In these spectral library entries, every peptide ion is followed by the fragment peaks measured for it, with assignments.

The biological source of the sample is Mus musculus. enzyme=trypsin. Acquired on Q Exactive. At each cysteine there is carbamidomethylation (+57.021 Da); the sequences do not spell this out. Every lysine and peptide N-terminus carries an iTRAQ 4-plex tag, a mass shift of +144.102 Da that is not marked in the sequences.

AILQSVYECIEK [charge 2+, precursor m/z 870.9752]
216.146 100 "b1"
329.230 93 "b2"
291.215 71 "y1"
442.314 54 "b3"
420.257 43 "y2"
188.151 34 "a1"
693.373 33 "y4"
145.108 32 "whole tag"
570.374 27 "b4"
301.235 27 "a2"
985.479 25 "y6"
639.395 22 "b5-H2O"
533.341 21 "y3"
414.320 21 "a3"
402.246 19 "y2-H2O"
136.076 19 "Imm-Y"
822.415 18 "y5"
1171.579 15 "y8"
657.406 13 "b5"
738.464 12 "b6-H2O"
453.143 12 "internal-YEC"
293.113 12 "internal-YE"
120.081 11
1084.548 9 "y7"
631.317 9
459.341 8
228.182 8
449.284 8
858.444 8
804.406 7 "y5-H2O"
362.134 7
748.432 7
328.247 6
297.155 6 "internal-QSV-H2O"
246.127 6 "internal-CI-CO"
133.043 6 "Imm-C(cam)"
242.150 6 "internal-LQ"
1282.618 6 "y9-NH3"
542.379 6 "a4"
461.202 5
562.367 5
110.071 5
603.344 5
1299.640 5 "y9"
175.119 5
502.273 5
1412.720 5 "y10"
290.081 4 "internal-EC"
311.171 4 "internal-LQS-H2O"
329.184 4 "internal-LQS"
315.166 4 "internal-QSV"
944.517 4
756.475 4 "b6"
216.098 4 "internal-QS"
361.218 4
744.400 4
350.171 3 "internal-SVY"
403.166 3 "internal-ECI"
1184.480 3
198.087 3 "internal-QS-H2O"
274.122 3 "internal-CI"
246.192 3
574.295 3
479.213 3 "internal-SVYE"
Posterior probability: 99%

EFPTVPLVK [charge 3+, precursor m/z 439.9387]
291.215 100 "y1"
390.283 95 "y2"
601.310 59 "b4-H2O"
183.149 54 "internal-PL-CO"
421.220 49 "b2"
503.367 47 "y3"
274.152 39 "b1"
600.420 34 "y4"
211.144 24 "internal-PL"
145.108 23 "whole tag"
300.714 21 "y4²⁺"
120.081 19 "Imm-F"
619.322 17 "b4"
136.076 16
575.293 14
160.118 14
175.119 12
312.142 12
433.728 10
246.156 10 "a1"
406.241 9
308.173 9
110.071 7
287.160 7
455.241 6
246.193 5
591.327 5 "a4"
228.052 5
280.177 5
166.086 5
328.164 5
154.047 5
683.350 5
518.273 4 "b3"
228.182 4
393.225 4 "a2"
389.279 4
520.251 4
181.098 4
183.113 4
690.392 4 "a5"
404.298 4
600.307 4
419.733 3
240.098 3
422.132 3
162.134 3
210.041 3
102.055 3 "Imm-E"
301.199 3
501.363 3
568.328 3
373.220 3
533.340 3
405.263 3
130.065 3
593.305 3
402.249 3
369.209 3
718.392 3 "b5"
156.054 3
633.372 3
145.114 3
437.215 3
Posterior probability: 99%

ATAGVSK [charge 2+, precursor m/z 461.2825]
291.215 100 "y1"
777.460 90
378.247 64 "y2"
145.108 48 "whole tag"
477.315 29 "y3"
341.018 27
706.422 23 "y6"
445.253 23 "b4"
562.369 21
359.028 21
175.119 18
188.151 16 "a1"
216.145 16 "b1"
759.450 15
588.349 14 "y5-NH3"
452.278 12 "p-H2O²⁺"
163.119 12
776.426 11
232.141 11
404.299 10
228.183 10
673.403 10
230.114 10 "internal-TAG"
605.375 8 "y5"
204.146 8
362.252 8
110.071 8
544.321 7 "b5"
149.045 7
417.259 7 "a4"
317.194 7 "b2"
360.200 7
402.246 7
401.227 7
427.242 6 "b4-H2O"
158.093 6
309.196 6
250.141 6
452.774 6 "p-NH3²⁺"
664.378 6
216.098 5
518.270 5
101.071 5
360.237 5 "a3"
246.194 5
331.174 5
443.236 5
587.369 5 "y5-H2O"
348.236 5
283.140 5
301.199 4
429.089 4
334.221 4
432.256 4
295.199 4
301.151 4
593.339 4
282.140 4
444.257 4
459.306 4 "y3-H2O"
690.427 4
688.412 4 "y6-H2O"
178.209 4
388.267 3
Posterior probability: 90%

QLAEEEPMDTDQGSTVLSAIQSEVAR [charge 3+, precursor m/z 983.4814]
844.416 100 "b6"
960.511 58 "y9"
1073.596 56 "y10"
715.376 39 "b5"
457.289 32 "b3"
586.332 31 "b4"
873.477 26 "y8"
386.252 24 "b2"
175.119 24 "y1"
273.168 22 "b1"
344.127 21 "internal-PMD"
689.357 21 "y6"
802.443 21 "y7"
1172.660 18 "y11"
217.081 15 "internal-DT"
412.267 15
560.201 13 "internal-PMDTD"
1417.762 12 "y14"
399.227 12
345.225 12 "y3"
1187.538 12 "b9"
561.300 12 "y5"
816.423 11 "a6"
572.221 10
203.107 10
1072.506 10 "b8"
1273.709 10 "y12"
145.109 10 "whole tag"
362.252 9
291.214 8
794.849 7
430.277 7
278.174 7
246.156 7 "y2"
542.192 7
474.267 7 "y4"
158.093 6 "y1-NH3"
244.093 6 "internal-DQ"
714.372 6
941.469 5 "b7"
229.100 5 "internal-PM"
1360.741 5 "y13"
501.181 5
826.409 5 "b6-H2O"
454.267 5
245.174 5 "a1"
445.176 5 "internal-PMDT"
229.130 5 "y2-NH3"
227.103 5 "internal-EP"
270.144 4
201.123 4 "internal-TV"
120.081 4
688.261 4 "internal-PMDTDQ"
453.236 4
201.106 4 "internal-PM-CO"
720.776 4
1732.110 4
1080.166 4
199.071 4 "internal-DT-H2O"
697.355 4
840.858 4
1155.861 4
345.138 4 "internal-TDQ"
340.186 4
Posterior probability: 99%